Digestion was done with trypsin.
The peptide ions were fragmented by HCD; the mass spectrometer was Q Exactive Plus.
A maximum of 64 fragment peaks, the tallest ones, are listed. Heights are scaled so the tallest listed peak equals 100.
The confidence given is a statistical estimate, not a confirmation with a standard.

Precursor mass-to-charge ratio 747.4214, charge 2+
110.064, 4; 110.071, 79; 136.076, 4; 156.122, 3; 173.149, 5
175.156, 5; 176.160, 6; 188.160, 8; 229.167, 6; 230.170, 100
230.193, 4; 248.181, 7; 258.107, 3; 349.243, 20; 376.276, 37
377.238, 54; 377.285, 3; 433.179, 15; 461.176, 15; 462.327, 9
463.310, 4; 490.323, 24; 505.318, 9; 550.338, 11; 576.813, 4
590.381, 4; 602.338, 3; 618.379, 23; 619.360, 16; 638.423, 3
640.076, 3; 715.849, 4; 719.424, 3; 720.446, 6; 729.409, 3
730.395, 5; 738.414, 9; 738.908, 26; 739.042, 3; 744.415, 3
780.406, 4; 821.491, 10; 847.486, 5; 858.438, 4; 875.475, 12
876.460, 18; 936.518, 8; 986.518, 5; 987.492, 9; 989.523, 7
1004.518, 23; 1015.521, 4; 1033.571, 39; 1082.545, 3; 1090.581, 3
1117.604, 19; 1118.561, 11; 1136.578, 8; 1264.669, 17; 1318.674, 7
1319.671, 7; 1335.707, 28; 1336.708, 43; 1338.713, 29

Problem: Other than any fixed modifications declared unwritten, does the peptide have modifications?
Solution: Yes. Modification(s): a TMT 6/10/11-plex tag on the N-terminus and a TMT 6/10/11-plex tag on K8.

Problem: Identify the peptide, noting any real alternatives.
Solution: [+229.1629]-FIQEQNEK[+229.1629], probability 99%

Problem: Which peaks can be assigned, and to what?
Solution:
intact tag 230.170
b1 377.238
y1 376.276
parent-17^2 738.908
b2 490.323
b3 618.379
y6 1004.518
a1 349.243
y7 1117.604
y5 876.460
y3 619.360
b5 875.475
b7 1118.561
y2 505.318
a2 462.327
parent-18^2 738.414
y6-17 987.492
b6 989.523
b4-17 730.395
y6-18 986.518
a5 847.486
a3 590.381
b4-18 729.409
y3-17 602.338

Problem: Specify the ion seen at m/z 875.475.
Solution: That's b5 at m/z 875.475, in other words the first 5 residues (FIQEQ), charge 1+.

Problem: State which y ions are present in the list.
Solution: y1, y2, y3, y5, y6 and y7.

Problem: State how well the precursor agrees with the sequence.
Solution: Calculation gives m/z 747.4218, hence an error of -0.6 ppm.

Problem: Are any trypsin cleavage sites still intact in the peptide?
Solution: It has none.